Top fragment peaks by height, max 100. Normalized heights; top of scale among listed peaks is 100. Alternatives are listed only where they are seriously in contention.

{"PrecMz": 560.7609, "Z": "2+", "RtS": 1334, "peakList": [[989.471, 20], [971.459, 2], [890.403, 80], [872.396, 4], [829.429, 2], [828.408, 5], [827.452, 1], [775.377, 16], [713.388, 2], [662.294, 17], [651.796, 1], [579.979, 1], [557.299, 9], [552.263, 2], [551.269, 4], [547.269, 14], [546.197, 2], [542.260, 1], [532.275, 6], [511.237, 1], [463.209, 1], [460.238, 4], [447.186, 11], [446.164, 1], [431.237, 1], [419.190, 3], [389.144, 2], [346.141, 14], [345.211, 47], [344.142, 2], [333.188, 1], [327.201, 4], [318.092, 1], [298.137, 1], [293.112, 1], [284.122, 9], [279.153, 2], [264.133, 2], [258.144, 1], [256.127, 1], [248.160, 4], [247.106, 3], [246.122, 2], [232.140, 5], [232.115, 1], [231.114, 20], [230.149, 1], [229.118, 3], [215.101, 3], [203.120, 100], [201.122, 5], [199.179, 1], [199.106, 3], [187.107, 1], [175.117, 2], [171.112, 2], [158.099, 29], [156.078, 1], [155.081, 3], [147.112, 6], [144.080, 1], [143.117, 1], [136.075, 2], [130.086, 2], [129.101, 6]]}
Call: MVDLDSDPTK
Probability: 0.99
Mods: none
Error: -4.1 ppm
Matched intensity: 75%
Backbone bonds with an ion: 9 of 9
Precursor neutral mass: 1119.507 Da
Peptide ends: one end was not made by the enzyme
Residues whose order the peaks leave open: none
Assigned peaks:
y1: 147.11
y2: 248.16
y3: 345.21
y4: 460.24
y5: 547.27
y6: 662.29
y7: 775.38
y8: 890.40
y9: 989.47
b2: 231.11
b3: 346.14
y1-H2O: 129.10
y1-NH3: 130.09
y2-H2O: 230.15
y3-H2O: 327.20
y8-H2O: 872.40
y9-H2O: 971.46
a2: 203.12
internal-PT-CO: 171.11
internal-VD-CO: 187.11
internal-PT: 199.11
internal-DL-CO: 201.12
internal-VD: 215.10
internal-DL: 229.12
internal-DSD: 318.09
internal-DLD: 344.14

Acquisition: Digestion: trypsin. Instrument = Orbitrap Exploris 480; fragmentation = HCD.